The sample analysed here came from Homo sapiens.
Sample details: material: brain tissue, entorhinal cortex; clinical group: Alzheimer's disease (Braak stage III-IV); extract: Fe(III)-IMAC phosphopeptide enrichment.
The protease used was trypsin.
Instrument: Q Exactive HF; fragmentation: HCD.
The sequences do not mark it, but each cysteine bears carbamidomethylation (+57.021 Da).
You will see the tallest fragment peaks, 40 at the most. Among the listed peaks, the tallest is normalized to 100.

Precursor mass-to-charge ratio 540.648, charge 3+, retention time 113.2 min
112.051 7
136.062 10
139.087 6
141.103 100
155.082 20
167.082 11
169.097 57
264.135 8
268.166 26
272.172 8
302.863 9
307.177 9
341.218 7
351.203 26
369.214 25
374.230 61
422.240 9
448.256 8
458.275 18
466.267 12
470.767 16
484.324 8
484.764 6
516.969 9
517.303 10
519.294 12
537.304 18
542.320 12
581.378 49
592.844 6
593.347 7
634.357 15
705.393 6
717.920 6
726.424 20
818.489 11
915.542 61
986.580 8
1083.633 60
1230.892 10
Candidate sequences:
#1 APPGLTPAPAS[Dehydrated]PPVLPR	85%
#2 other	15%
Modifications: dehydration on S11
Theoretical neutral mass: 1618.9195 Da
Explained intensity: 84%
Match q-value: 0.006
Protein's organism: Homo sapiens
Observed mass: 1618.922 Da
Interpreted peaks: y2 +PR (272.17), y4 +VL (484.32), y5 +P (581.38), y7²⁺ +S[Dehydrated]P (374.23), y8 +A (818.49), y9 +P (915.54), y9²⁺ (458.28), y10 +A (986.58), y11 +P (1083.63), y11²⁺ (542.32), y12²⁺ +T (592.84), y15²⁺ +PGL (726.42), y16³⁺ +P (516.97), b2 +AP (169.10), b6 (537.30), b7 +P (634.36), b8 +A (705.39), b6-H2O (519.29), a2 (141.10), internal S[Dehydrated]P-CO (139.09), internal PG (155.08), internal S[Dehydrated]P (167.08), internal S[Dehydrated]PP (264.14), internal PGL (268.17), internal PGLT (369.21), internal PPGLT (466.27), y16³⁺ 13C (517.30), y12²⁺ 13C (593.35)